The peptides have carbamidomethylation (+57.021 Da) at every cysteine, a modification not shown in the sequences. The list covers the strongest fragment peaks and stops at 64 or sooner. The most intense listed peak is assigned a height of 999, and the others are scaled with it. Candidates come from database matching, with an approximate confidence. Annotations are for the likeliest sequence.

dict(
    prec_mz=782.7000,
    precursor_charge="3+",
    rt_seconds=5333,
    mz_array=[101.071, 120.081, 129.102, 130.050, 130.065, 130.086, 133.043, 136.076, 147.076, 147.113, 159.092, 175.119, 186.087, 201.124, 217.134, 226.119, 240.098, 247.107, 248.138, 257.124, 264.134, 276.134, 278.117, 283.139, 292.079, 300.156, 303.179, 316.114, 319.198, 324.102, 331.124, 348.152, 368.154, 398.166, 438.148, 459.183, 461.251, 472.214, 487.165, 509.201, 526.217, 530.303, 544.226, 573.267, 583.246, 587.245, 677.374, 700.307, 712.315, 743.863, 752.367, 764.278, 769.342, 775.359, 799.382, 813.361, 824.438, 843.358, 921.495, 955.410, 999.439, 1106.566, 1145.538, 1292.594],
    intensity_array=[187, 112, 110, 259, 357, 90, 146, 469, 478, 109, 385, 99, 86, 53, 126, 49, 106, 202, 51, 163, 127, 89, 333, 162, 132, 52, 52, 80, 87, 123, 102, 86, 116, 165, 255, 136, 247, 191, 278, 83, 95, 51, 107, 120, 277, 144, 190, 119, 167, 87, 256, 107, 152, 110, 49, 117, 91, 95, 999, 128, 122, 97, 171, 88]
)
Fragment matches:
mz,ion
175.119,y1
303.179,y2
530.303,y4
677.374,y5
824.438,y6
921.495,y7
461.251,y7^2
1106.566,y9
752.367,y13^2
331.124,b3
459.183,b4
587.245,b5
843.358,b7
743.863,y13-NH3^2
283.139,QPG internal
398.166,PGQD internal
583.246,PGQDGQ internal
101.071,Q immonium
120.081,F immonium
Best match: SDQQQQQPGQDGQPFFNIQR
Match confidence: high, 99%
Chemical formula: C99H148N32O35
Precursor error: -0.1 ppm
Backbone bonds with an ion: 11 of 19
Observed mass: 2345.078 Da

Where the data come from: Protein digestion was performed with trypsin. Mass spectrometer Q Exactive HF, fragmentation HCD.